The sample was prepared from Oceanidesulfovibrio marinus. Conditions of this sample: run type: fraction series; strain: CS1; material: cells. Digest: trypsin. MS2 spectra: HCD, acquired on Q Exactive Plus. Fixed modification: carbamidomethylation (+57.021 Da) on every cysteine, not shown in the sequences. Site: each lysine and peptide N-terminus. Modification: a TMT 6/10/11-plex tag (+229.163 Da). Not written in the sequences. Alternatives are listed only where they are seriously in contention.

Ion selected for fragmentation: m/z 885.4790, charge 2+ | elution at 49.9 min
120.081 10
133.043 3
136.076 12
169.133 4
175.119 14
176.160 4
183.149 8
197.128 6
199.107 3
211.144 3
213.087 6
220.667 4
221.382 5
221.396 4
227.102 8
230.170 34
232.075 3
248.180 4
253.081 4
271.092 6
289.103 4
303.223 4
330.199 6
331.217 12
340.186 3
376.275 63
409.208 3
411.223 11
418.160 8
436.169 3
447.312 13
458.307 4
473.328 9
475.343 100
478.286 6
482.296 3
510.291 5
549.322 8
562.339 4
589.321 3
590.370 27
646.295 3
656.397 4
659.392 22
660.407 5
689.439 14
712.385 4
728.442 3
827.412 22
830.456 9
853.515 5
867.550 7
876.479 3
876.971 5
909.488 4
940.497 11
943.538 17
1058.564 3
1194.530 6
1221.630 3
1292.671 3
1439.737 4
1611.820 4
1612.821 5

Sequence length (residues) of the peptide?
13 amino acid residues.

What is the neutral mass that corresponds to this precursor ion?
Take the m/z, subtract 1.00728, multiply what remains by 2, and you get 1768.943 Da.

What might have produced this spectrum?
{"TFAYDIPVSQIMR": "very strong"}

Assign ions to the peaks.
m/z 120.081: Imm-F
m/z 136.076: Imm-Y
m/z 175.119: y1
m/z 230.170: tag ion
m/z 303.223: a1
m/z 331.217: b1
m/z 478.286: b2
m/z 549.322: b3
m/z 712.385: b4
m/z 827.412: b5
m/z 830.456: y7
m/z 940.497: b6
m/z 943.538: y8
m/z 1058.564: y9
m/z 1221.630: y10
m/z 1292.671: y11
m/z 1439.737: y12

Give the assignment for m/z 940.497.
The peak at m/z 940.497 belongs to b6, i.e. the first 6 residues (TFAYDI), charge 1+.

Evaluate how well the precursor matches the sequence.
The m/z calculates to 885.4765, so the error is +2.8 ppm.